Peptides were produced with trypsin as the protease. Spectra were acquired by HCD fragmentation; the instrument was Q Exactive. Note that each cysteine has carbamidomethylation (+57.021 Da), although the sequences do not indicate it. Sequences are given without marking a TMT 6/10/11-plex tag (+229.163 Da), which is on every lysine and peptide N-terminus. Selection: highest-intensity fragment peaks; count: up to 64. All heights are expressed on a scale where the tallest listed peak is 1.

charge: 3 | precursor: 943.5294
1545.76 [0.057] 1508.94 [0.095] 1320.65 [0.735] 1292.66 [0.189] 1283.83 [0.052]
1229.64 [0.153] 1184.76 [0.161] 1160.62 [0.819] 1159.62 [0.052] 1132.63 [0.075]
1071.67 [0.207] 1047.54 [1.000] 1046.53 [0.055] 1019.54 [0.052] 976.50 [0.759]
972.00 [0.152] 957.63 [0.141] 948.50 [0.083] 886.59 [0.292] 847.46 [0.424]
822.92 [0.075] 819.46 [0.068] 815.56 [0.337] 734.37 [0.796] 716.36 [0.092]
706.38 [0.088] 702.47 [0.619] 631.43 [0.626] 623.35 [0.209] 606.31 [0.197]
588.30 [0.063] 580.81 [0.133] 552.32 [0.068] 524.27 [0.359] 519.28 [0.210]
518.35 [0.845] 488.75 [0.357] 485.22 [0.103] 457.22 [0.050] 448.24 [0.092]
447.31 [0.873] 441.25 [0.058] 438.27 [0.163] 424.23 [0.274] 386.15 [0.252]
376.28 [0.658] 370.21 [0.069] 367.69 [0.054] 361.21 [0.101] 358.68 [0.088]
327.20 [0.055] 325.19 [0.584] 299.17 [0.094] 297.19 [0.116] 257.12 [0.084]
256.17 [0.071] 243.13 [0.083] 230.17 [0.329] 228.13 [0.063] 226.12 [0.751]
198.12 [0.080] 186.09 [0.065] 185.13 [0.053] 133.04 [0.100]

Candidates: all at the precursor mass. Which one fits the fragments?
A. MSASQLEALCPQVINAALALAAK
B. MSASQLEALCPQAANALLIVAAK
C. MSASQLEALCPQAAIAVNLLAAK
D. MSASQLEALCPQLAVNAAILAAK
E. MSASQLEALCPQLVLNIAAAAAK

A; MSASQLEALCPQVINAALALAAK. A count of matched b and y ions gives 23 for A, 16 for B, 18 for C, 19 for D and 17 for E.

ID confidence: 99%
Peak assignments: 133.04 is imm(C(cam)) | 185.13 is int AL | 186.09 is int NA | 198.12 is int PQ-28 | 226.12 is int PQ | 228.13 is int QV | 230.17 is tag ion | 243.13 is int LE | 256.17 is int AAL | 257.12 is int NAA | 299.17 is int INA | 325.19 is int PQV | 327.20 is int VIN | 361.21 is b1 | 370.21 is int INAA | 376.28 is y1 | 386.15 is int CPQ | 438.27 is int PQVI | 447.31 is y2 | 448.24 is b2 | 485.22 is int CPQV | 518.35 is y3 | 519.28 is b3 | 552.32 is int PQVIN | 588.30 is b4-18 | 606.31 is b4 | 623.35 is int PQVINA | 631.43 is y4 | 702.47 is y5 | 706.38 is a5 | 716.36 is b5-18 | 734.37 is b5 | 815.56 is y6 | 819.46 is a6 | 847.46 is b6 | 886.59 is y7 | 948.50 is a7 | 957.63 is y8 | 976.50 is b7 | 1019.54 is a8 | 1047.54 is b8 | 1071.67 is y9 | 1132.63 is a9 | 1160.62 is b9 | 1184.76 is y10 | 1283.83 is y11 | 1292.66 is a10 | 1320.65 is b10 | 1508.94 is y13 | 1545.76 is b12